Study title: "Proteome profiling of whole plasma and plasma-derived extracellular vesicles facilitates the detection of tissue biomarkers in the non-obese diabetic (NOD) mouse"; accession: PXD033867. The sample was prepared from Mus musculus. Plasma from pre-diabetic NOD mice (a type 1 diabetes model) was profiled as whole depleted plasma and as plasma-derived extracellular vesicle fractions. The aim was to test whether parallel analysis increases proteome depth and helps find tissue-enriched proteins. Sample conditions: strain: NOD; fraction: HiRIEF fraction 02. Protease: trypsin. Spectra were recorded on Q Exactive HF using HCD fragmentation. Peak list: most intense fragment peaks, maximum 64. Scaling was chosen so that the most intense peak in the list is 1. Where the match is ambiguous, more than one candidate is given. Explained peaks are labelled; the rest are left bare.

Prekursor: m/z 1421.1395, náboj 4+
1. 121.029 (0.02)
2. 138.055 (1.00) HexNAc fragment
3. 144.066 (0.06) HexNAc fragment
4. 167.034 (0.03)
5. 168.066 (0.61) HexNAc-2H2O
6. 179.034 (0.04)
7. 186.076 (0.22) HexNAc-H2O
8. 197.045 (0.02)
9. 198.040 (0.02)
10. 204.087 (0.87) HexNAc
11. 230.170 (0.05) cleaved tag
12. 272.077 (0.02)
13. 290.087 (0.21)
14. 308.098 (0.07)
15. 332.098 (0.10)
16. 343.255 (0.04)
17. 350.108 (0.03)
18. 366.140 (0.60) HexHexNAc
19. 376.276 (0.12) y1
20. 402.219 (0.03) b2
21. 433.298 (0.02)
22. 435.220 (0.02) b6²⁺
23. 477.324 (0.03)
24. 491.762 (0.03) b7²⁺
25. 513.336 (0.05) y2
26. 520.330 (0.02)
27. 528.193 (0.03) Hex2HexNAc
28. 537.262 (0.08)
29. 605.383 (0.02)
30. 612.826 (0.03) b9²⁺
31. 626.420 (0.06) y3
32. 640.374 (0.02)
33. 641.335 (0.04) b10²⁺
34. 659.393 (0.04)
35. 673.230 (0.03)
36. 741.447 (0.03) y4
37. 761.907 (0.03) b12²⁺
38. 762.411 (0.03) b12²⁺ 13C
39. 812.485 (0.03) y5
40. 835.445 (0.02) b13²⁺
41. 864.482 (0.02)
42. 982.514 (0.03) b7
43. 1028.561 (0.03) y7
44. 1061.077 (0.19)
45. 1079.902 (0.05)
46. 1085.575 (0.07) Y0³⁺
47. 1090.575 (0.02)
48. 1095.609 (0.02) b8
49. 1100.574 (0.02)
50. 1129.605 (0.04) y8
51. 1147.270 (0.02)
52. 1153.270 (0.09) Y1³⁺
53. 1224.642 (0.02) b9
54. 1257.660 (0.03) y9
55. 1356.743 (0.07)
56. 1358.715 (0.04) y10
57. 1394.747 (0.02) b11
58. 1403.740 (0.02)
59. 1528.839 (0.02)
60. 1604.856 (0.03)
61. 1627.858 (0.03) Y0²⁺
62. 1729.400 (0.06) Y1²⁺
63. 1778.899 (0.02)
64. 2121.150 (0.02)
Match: (tmt)-GDTHTQILEGLQFNLTQTSEADIHK(tmt) plus an N-glycan near 2425 Da; its composition is open, taking the precursor as the M+2 isotope peak
Estimated confidence: 90%
Observed mass: 5680.529 Da